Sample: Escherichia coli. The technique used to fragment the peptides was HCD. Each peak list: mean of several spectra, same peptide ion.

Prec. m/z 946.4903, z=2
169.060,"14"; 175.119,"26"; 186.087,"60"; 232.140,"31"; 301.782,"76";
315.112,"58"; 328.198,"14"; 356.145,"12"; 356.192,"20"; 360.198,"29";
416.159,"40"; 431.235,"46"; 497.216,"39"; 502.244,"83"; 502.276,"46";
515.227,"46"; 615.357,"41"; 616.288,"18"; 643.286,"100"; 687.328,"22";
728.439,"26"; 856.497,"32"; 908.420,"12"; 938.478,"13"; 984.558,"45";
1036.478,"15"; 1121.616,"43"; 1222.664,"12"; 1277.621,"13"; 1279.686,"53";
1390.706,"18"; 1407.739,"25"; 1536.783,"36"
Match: GQAVEQGTHQQLLAAQGR, 99%
Formula: C78H130N28O27; Theoretical neutral mass: 1890.9660 Da; Backbone bonds with an ion: 15 of 17; Protein's organism: Escherichia coli; Order taken from the database: G1-Q2, A3-V4
Peak labels:
169.060,b2-NH3
175.119,y1
186.087,b2
232.140,y2
328.198,a4
356.192,b4
360.198,y3
431.235,y4
502.276,y5
615.357,y6
728.439,y7
856.497,y8
908.420,b9
984.558,y9
1036.478,b10
1121.616,y10
1222.664,y11
1277.621,b12
1279.686,y12
1390.706,b13
1407.739,y13
1536.783,y14